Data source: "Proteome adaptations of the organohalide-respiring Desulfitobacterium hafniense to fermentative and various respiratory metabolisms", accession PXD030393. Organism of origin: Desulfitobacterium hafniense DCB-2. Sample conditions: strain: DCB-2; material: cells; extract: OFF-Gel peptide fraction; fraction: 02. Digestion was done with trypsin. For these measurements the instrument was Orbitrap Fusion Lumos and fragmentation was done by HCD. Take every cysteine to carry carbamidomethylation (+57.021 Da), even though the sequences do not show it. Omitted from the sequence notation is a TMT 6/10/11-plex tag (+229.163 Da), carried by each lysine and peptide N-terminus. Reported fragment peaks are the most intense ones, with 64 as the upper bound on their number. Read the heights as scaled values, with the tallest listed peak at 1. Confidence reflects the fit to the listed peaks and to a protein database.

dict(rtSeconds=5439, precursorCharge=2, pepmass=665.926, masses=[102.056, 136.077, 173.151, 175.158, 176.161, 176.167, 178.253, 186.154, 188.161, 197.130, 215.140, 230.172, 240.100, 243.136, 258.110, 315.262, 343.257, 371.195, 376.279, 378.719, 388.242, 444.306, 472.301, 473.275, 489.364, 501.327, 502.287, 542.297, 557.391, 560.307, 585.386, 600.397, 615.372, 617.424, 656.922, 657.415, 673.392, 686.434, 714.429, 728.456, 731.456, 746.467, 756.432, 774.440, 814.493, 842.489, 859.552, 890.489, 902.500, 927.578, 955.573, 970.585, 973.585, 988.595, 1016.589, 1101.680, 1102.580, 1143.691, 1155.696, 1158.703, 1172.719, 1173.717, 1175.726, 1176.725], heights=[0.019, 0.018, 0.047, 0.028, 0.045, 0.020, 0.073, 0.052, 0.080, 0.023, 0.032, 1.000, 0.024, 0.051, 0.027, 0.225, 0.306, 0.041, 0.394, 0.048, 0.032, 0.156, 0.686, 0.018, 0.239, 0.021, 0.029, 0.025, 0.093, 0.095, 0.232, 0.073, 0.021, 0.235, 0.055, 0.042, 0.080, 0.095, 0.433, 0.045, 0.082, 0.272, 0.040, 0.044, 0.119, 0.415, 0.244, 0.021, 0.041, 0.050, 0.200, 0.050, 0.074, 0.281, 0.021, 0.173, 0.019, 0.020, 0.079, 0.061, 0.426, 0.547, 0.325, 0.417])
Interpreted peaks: 102.056: imm E; 215.140: int(EI-CO); 230.172: tag ion; 240.100: int(EQ-H2O); 243.136: int(EI); 258.110: int(EQ); 315.262: a1; 343.257: b1; 371.195: int(IEQ); 376.279: y1; 444.306: a2; 472.301: b2; 489.364: y2; 557.391: a3; 585.386: b3; 600.397: y3-NH3; 617.424: y3; 656.922: p-H2O++; 657.415: p-NH3++; 686.434: a4; 714.429: b4; 728.456: y4-H2O; 746.467: y4; 814.493: a5; 842.489: b5; 859.552: y5; 927.578: a6; 955.573: b6; 970.585: y6-H2O; 988.595: y6
Likeliest peptide: LEIEQLK - 99%
Mods: only the fixed ones
Calculated monoisotopic mass: 1329.8273 Da
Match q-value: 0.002
Neutral mass: 1329.837 Da